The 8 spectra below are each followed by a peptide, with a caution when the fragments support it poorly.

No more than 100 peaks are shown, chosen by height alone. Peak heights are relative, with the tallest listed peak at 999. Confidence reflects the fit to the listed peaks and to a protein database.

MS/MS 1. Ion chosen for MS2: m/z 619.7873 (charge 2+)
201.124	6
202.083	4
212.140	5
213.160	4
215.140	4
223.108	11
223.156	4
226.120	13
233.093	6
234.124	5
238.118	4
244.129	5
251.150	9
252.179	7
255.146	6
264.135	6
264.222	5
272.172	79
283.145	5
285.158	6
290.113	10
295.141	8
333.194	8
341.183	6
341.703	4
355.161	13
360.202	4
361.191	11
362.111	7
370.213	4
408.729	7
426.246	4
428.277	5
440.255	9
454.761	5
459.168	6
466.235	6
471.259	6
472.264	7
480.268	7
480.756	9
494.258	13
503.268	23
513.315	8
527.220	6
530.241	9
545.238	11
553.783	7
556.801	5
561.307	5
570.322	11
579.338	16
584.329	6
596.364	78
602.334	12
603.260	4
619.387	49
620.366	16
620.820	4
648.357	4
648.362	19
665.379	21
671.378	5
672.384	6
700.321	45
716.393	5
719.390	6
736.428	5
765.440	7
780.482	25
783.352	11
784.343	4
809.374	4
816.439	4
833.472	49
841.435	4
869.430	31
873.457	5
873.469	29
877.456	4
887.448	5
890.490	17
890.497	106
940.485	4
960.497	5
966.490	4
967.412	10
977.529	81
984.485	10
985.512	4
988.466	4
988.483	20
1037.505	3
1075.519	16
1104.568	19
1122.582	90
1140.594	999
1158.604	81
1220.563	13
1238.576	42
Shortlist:
#1 YSGPAS[Phospho]PARPR (confidence 99%)
Modifications: phosphorylation on S6; Share of listed intensity explained: 26%; Order not fixed by the main ion series: P4-S6, P7-A8, P10-R11
Ions assigned:
a2 223.108
int. GPA 226.120
b2-H2O 233.093
y2-NH3 255.146
y2 272.172
b3-H2O 290.113
y6-H3PO4++ 333.194
y3 428.277
y8++ 466.235
b6-H3PO4 545.238
y5-NH3 579.338
y5 596.364
y6-H3PO4 665.379
y7-H3PO4 736.428
y8-H3PO4 833.472
b9-H3PO4 869.430
y9-H3PO4 890.497
b10-H3PO4 966.490
b9 967.412
y10-H3PO4 977.529
y9 988.483
y10 1075.519
p 1238.576

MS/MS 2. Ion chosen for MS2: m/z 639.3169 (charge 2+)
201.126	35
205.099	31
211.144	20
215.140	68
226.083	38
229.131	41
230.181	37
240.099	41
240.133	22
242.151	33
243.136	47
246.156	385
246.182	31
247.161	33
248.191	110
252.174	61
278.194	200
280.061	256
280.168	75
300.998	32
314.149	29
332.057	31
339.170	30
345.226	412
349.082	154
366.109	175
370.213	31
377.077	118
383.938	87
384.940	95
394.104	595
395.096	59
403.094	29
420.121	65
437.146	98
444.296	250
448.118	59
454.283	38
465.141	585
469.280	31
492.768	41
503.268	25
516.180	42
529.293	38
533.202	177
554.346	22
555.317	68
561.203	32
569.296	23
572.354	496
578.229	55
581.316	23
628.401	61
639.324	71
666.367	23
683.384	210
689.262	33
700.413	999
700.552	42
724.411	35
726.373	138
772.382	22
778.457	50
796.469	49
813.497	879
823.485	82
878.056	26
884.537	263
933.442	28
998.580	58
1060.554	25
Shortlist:
#1 C[Trioxidation]QNALQQVVAR (confidence 85%)
Modifications: trioxidation on C1; Share of listed intensity explained: 71%; Order not fixed by the main ion series: C1-Q2, A10-R11
Ions assigned:
y2-NH3 229.131
int. LQ 242.151
y2 246.156
y2 iso1 247.161
b2 280.061
int. QNA 314.149
y3 345.226
a3 366.109
int. LQQ 370.213
b3-NH3 377.077
b3 394.104
a4 437.146
y4 444.296
b4-NH3 448.118
b4 465.141
int. LQQV 469.280
b5-NH3 561.203
y5 572.354
b5 578.229
y6-NH3 683.384
b6-NH3 689.262
y6 700.413
y7-NH3 796.469
y7 813.497
y8 884.537
y9 998.580

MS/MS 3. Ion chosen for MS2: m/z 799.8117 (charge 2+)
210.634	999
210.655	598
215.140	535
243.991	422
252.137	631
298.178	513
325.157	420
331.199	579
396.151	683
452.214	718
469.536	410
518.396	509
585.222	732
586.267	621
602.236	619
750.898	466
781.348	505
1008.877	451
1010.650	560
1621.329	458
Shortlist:
#1 TLT[Phospho]PASS[Phospho]PVSS[Phospho]PSK (confidence 35%)
#2 TLT[Phospho]PAS[Phospho]SPVSS[Phospho]PSK (confidence 15%)
#3 TLT[Phospho]PASS[Phospho]PVS[Phospho]SPSK (confidence 10%)
Localization is not certain.
Ions assigned, taking the likeliest candidate:
b2 215.140
b3-H3PO4 298.178
y3 331.199
b3 396.151
y5 585.222
y11++ 602.236
y7 781.348

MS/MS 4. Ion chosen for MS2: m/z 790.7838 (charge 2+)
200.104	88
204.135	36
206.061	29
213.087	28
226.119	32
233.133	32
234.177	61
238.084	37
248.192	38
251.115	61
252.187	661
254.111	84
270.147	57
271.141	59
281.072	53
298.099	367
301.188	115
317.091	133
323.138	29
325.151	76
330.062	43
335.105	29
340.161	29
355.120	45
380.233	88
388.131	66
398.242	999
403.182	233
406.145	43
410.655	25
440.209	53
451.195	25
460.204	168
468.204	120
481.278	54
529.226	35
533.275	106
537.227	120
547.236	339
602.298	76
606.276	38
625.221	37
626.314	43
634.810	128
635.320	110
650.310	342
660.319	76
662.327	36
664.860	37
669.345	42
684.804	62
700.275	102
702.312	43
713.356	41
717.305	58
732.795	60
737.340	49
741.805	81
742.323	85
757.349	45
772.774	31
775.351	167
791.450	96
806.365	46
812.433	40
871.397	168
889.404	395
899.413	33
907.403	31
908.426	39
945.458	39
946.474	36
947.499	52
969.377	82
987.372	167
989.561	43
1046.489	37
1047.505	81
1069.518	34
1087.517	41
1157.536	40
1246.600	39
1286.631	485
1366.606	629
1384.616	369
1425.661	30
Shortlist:
#1 HC[Carbamidomethyl]GLS[Phospho]LSS[Phospho]T[Phospho]PPGK (confidence 80%)
#2 HC[Carbamidomethyl]GLSLS[Phospho]S[Phospho]T[Phospho]PPGK (confidence 15%)
#3 HC[Carbamidomethyl]GLS[Phospho]LS[Phospho]ST[Phospho]PPGK (confidence 5%)
Localization is not certain.
Ions assigned, taking the likeliest candidate:
y2 204.135
b2 298.099
y3 301.188
b3 355.120
y4-H2O 380.233
y4 398.242
a4 440.209
int. GLS[Phospho]L 451.195
b4 468.204
y5-H3PO4 481.278
b5-H3PO4 537.227
b6-H3PO4 650.310
b7-H3PO4 737.340
p-H3PO4++ 741.805

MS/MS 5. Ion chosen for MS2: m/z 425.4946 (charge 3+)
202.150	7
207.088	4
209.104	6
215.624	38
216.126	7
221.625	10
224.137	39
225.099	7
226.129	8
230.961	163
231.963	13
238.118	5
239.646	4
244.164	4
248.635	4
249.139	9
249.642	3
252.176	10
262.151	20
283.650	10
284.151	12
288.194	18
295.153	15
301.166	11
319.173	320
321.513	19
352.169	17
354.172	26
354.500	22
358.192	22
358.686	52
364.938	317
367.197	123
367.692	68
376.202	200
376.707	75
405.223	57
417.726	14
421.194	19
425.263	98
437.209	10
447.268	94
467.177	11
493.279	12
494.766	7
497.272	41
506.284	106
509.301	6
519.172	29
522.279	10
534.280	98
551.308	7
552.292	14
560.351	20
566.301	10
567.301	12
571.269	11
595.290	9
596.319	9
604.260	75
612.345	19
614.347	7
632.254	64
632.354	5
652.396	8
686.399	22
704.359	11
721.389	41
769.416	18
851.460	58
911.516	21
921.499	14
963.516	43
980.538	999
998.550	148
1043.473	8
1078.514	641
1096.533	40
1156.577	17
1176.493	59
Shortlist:
#1 S[Phospho]RS[Phospho]GS[Phospho]IKGSR (confidence 80%)
Ions assigned:
y4-NH3++ 215.624
y4-NH3++ iso1 216.126
y4++ 224.137
b2-H3PO4 226.129
y2 262.151
y3 319.173
y4 447.268
y5 560.351
y7-H3PO4 686.399

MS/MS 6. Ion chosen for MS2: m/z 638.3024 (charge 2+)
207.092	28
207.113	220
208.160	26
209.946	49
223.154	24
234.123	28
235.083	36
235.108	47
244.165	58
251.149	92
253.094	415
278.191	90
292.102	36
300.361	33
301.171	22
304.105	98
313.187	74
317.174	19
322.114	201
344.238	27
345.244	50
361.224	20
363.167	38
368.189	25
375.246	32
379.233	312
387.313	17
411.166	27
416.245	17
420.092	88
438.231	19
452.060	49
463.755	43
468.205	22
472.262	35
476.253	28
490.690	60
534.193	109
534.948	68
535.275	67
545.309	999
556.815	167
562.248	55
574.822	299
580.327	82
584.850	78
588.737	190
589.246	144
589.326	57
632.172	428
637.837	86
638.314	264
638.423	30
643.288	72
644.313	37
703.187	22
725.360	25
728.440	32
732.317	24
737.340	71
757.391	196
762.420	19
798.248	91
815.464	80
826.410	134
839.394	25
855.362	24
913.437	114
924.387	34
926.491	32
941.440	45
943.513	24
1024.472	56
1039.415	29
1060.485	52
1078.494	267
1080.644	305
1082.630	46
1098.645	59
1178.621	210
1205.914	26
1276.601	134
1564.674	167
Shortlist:
#1 SFQSTSVKS[Phospho]PK (confidence 90%)
Modifications: phosphorylation on S9; Share of listed intensity explained: 13%; Order not fixed by the main ion series: S1-F2, S6-V7, P10-K11
Ions assigned:
a2 207.113
b2 235.108
y2 244.165
y3-H3PO4 313.187
b3 363.167
y3 411.166
y9-H3PO4++ 472.262
y6 725.360
y7-H3PO4 728.440
b7 737.340
y8-H3PO4 815.464
y7 826.410
y8 913.437
y9-H3PO4 943.513
y9-NH3 1024.472

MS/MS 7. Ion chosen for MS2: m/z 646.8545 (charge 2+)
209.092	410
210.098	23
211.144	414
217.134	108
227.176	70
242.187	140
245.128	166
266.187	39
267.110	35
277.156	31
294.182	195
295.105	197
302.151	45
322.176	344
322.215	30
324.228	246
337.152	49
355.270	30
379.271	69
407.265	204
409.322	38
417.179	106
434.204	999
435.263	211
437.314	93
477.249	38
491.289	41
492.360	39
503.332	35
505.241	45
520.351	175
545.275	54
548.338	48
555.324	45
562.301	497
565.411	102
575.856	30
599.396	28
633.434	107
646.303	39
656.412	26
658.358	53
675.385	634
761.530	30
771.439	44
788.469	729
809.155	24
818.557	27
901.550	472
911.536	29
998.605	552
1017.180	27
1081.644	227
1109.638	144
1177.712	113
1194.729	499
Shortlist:
#1 LT[Phospho]PLILKPFGN (confidence 99%)
Modifications: phosphorylation on T2; Share of listed intensity explained: 75%; Order not fixed by the main ion series: L1-T2, F9-N11
Ions assigned:
int. PL 211.144
int. PF-CO 217.134
int. LI 227.176
int. LK 242.187
int. PF 245.128
a2 267.110
b3-H3PO4 294.182
b2 295.105
int. PFG 302.151
int. PLI 324.228
y3 337.152
int. ILK 355.270
b4-H3PO4 407.265
y4-NH3 417.179
y4 434.204
int. PLIL 437.314
a4 477.249
y9-NH3++ 491.289
b9-H3PO4++ 503.332
b4 505.241
b5-H3PO4 520.351
y5-NH3 545.275
y5 562.301
int. PLILK 565.411
b6-H3PO4 633.434
y6-NH3 658.358
y6 675.385
b7-H3PO4 761.530
y7-NH3 771.439
y7 788.469
y8 901.550
y9 998.605
y10-H3PO4 1081.644

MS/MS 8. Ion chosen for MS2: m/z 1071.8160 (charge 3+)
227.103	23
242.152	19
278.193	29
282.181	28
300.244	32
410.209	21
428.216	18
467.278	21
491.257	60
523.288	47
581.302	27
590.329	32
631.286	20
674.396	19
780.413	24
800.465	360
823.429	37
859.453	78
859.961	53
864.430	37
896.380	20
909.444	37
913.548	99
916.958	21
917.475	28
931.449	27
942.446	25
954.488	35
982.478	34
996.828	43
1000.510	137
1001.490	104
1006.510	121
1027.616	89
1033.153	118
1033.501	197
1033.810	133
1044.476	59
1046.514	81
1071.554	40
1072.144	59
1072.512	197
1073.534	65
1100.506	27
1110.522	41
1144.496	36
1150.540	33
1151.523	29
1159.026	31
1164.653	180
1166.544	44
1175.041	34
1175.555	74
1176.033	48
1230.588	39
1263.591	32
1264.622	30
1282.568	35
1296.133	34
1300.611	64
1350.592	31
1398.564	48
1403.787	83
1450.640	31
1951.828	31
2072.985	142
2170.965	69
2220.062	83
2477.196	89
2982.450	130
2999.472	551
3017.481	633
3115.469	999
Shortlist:
#1 LEILT[Phospho]NLANEANIS[Phospho]T[Phospho]LLREFQT[Phospho]YVK (confidence 30%)
#2 LEILT[Phospho]NLANEANIS[Phospho]T[Phospho]LLREFQTY[Phospho]VK (confidence 10%)
Localization is not certain.
Ions assigned, taking the likeliest candidate:
b7-H2O 859.453
b8-NH3 931.449
b18++ 1110.522
y8 1150.540
b11-H3PO4 1164.653
b19-NH3++ 1166.544
b19++ 1175.041
y9 1263.591
y20++ 1282.568
y14 1951.828
b18 2220.062

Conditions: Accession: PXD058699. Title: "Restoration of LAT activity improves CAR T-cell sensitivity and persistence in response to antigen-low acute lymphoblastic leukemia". This one is from Homo sapiens. Proteolysis was carried out with trypsin. Mass spectrometer used: Q Exactive HF-X. The software merged each recognised isotope cluster into one peak at charge 1.